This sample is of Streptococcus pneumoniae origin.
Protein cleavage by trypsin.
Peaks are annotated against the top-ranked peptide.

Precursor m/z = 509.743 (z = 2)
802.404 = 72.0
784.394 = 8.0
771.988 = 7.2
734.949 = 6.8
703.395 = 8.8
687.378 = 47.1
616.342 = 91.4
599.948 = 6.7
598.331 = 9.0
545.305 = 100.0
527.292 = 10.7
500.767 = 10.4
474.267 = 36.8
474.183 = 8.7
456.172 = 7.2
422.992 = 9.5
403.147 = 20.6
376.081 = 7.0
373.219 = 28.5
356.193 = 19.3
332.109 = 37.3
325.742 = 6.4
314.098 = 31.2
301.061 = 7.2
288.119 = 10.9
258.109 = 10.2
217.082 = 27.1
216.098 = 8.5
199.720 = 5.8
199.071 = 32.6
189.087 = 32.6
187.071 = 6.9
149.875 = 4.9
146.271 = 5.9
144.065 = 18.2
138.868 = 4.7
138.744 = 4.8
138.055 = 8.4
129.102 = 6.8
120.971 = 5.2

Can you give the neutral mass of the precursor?
The value is 1017.471 Da, the product of (m/z − 1.00728) and 2.

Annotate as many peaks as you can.
545.305 is y5+, 616.342 is y6+, 802.404 is y8+, 687.378 is y7+, 332.109 is b3+, 474.267 is y4+, 189.087 is a2+, 199.071 is b2-H2O+, 314.098 is b3-H2O+, 373.219 is y3+, 217.082 is b2+, 403.147 is b4+, 356.193 is y3-NH3+, 288.119 is internal TDA, 527.292 is y5-H2O+, 258.109 is internal DAA, 598.331 is y6-H2O+, 474.183 is b5+, 784.394 is y8-H2O+, 456.172 is b5-H2O+, 187.071 is internal DA

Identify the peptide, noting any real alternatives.
- DTDAAATPTR (0.99)

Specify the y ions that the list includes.
y3, y4, y5, y6, y7 and y8.

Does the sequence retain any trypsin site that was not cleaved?
Missed sites: 0.

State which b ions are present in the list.
b2, b3, b4 and b5.